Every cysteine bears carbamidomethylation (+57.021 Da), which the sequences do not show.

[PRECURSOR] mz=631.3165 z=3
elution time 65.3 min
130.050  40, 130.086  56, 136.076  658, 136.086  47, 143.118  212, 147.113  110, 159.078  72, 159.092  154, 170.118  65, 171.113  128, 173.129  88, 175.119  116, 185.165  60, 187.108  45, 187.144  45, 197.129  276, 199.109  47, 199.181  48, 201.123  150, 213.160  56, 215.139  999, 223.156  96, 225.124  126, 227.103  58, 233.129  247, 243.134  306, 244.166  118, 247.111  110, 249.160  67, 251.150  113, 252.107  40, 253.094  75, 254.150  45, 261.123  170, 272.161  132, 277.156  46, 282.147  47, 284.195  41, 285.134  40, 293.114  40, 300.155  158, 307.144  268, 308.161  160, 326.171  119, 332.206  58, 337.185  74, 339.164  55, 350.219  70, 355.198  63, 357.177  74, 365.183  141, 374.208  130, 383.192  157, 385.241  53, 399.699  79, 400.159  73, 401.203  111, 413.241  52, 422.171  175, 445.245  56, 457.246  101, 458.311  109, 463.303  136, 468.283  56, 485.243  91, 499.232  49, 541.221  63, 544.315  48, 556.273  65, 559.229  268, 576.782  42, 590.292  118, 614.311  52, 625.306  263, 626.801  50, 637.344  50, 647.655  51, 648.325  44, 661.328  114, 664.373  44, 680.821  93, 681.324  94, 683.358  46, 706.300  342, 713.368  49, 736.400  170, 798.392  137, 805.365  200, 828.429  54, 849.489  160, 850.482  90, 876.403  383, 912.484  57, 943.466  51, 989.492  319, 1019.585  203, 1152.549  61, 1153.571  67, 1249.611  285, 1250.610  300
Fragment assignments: 130.086 is y1-NH3; 136.076 is imm Y; 143.118 is internal GI-CO; 147.113 is y1; 159.078 is internal TG; 171.113 is internal GI; 199.109 is internal EP-CO; 215.139 is a2; 225.124 is b2-H2O; 227.103 is internal EP; 233.129 is internal PY-CO; 243.134 is b2; 249.160 is internal YL-CO; 253.094 is internal HD; 254.150 is internal ITG-H2O; 261.123 is internal PY; 272.161 is internal ITG; 277.156 is internal YL; 284.195 is internal LAV; 285.134 is internal FH; 307.144 is y2; 326.171 is b3-H2O; 374.208 is internal PYL; 383.192 is b4-H2O; 400.159 is internal FHD; 401.203 is b4; 422.171 is y3; 445.245 is internal PYLA; 499.232 is internal VFHD; 541.221 is y4-H2O; 544.315 is internal PYLAV; 559.229 is y4; 576.782 is y9++; 625.306 is y10++; 680.821 is y11-H2O++; 681.324 is y11-H2O++ isotope; 706.300 is y5; 805.365 is y6; 876.403 is y7; 989.492 is y8; 1152.549 is y9; 1249.611 is y10; 1250.610 is y10 isotope
Proposed peptide: EITGIEPYLAVFHDCK
Posterior probability: 99%
Next best: -
Mods: only the fixed ones
Molecular formula: C86H130N20O26S
Calculated mass: 1890.9186 Da
Mass error: +4.8 ppm
Bonds covered: 12 of 15
Likely interfering peptide: LEGLLYDLAVR (2+, m/z 631.36): 175.119 is y1; 300.155 is b3; 413.241 is b4; 458.311 is y4; 736.400 is y6; 849.489 is y7; 1019.585 is y9

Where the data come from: The proteins were cleaved with trypsin. These are HCD spectra.